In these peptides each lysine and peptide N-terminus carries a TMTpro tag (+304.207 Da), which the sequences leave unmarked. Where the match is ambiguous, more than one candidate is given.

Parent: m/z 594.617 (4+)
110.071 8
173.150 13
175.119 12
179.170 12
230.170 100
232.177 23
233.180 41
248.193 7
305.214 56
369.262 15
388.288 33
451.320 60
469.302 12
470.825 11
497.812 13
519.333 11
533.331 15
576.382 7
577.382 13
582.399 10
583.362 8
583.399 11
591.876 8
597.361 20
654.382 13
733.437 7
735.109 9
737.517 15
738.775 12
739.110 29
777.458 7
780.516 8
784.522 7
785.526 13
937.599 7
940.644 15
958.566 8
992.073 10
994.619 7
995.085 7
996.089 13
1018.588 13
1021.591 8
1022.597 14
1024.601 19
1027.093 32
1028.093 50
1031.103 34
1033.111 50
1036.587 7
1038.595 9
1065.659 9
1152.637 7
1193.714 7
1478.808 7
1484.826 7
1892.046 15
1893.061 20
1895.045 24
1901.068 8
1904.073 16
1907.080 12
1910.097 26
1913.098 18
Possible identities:
- KAEGAQNQGKK 99%
Chemical formula: C79[13C]28H183N21[15N]8O29; Explained intensity: 26%; Protein match: Ribosome-binding protein 1 (RRBP1, Q9P2E9); Measured neutral mass: 2374.439 Da
Fragment annotation:
110.071 8 n/a
173.150 13 n/a
175.119 12 n/a
179.170 12 n/a
230.170 100 n/a
232.177 23 n/a
233.180 41 n/a
248.193 7 n/a
305.214 56 intact tag
369.262 15 b1^2+
388.288 33 n/a
451.320 60 y1
469.302 12 b3^2+
470.825 11 y3^2+
497.812 13 b4^2+
519.333 11 n/a
533.331 15 b5^2+
576.382 7 n/a
577.382 13 n/a
582.399 10 n/a
583.362 8 y5-17^2+
583.399 11 n/a
591.876 8 y5^2+
597.361 20 b6^2+
654.382 13 b7^2+
733.437 7 n/a
735.109 9 n/a
737.517 15 b1
738.775 12 n/a
739.110 29 n/a
777.458 7 n/a
780.516 8 n/a
784.522 7 n/a
785.526 13 n/a
937.599 7 b3
940.644 15 y3
958.566 8 n/a
992.073 10 n/a
994.619 7 b4
995.085 7 n/a
996.089 13 n/a
1018.588 13 n/a
1021.591 8 n/a
1022.597 14 n/a
1024.601 19 n/a
1027.093 32 n/a
1028.093 50 n/a
1031.103 34 n/a
1033.111 50 n/a
1036.587 7 n/a
1038.595 9 n/a
1065.659 9 b5
1152.637 7 n/a
1193.714 7 b6
1478.808 7 n/a
1484.826 7 n/a
1892.046 15 n/a
1893.061 20 n/a
1895.045 24 n/a
1901.068 8 n/a
1904.073 16 n/a
1907.080 12 n/a
1910.097 26 n/a
1913.098 18 n/a

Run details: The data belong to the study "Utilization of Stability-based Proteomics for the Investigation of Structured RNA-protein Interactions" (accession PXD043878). The sample analysed here came from Homo sapiens. Sample details: strain: LNCaP; material: nuclear lysate. Digestion protease: trypsin. Fragmentation: HCD; instrument: Orbitrap Exploris 480.